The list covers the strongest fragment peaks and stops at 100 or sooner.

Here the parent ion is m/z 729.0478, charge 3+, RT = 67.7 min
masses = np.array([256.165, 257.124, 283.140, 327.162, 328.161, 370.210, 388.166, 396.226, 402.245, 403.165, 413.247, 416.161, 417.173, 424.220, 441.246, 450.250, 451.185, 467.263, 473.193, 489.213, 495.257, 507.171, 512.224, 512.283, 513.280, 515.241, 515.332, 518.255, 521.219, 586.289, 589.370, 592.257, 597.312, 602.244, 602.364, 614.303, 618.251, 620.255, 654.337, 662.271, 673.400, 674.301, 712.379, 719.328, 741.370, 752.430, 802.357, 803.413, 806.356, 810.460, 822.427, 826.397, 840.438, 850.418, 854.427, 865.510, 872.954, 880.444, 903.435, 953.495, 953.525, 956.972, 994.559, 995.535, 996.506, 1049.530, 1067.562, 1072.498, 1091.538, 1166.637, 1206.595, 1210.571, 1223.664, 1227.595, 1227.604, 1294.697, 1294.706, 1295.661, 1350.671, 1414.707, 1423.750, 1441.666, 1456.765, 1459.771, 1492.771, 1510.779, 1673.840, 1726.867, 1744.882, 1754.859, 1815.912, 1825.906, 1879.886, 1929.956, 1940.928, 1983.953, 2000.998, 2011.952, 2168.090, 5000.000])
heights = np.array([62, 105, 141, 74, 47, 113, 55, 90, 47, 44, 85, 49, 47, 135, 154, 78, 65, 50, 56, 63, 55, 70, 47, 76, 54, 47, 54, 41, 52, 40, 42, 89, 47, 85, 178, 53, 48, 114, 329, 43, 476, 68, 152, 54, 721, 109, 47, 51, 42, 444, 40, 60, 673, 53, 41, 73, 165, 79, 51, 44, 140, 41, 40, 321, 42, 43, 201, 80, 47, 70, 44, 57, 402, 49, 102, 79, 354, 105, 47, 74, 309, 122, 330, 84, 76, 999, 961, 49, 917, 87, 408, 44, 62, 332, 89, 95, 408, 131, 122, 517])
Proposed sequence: ALANAAFSESGGLWHASLINR, 99%
Theoretical neutral mass: 2184.1076 Da; Cleavages seen: 12 of 20; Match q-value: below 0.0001; Precursor neutral mass: 2184.122 Da; Stretches of unproven order: A1-L2, F7-S10, G12-W14, I19-R21
Assigned peaks: 402.25 y3 | 515.33 y4 | 602.36 y5 | 673.40 y6 | 810.46 y7 | 1166.64 y10 | 1223.66 y11 | 1673.84 y15 | 1744.88 y16 | 1815.91 y17 | 1929.96 y18 | 2001.00 y19 | 256.17 b3 | 370.21 b4 | 441.25 b5 | 512.28 b6 | 1726.87 y16-H2O | 956.97 y18-NH3^2 | 1983.95 y19-NH3 | 424.22 b5-NH3 | 495.26 b6-NH3 | 257.12 ANA internal | 328.16 ANAA internal | 451.19 FSES internal

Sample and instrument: Source species: Adineta vaga. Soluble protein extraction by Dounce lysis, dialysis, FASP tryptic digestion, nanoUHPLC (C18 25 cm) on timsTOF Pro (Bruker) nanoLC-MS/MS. Experimental condition: material: whole animal soluble protein extract. Digestion: trypsin. The peptides were measured on timsTOF Pro.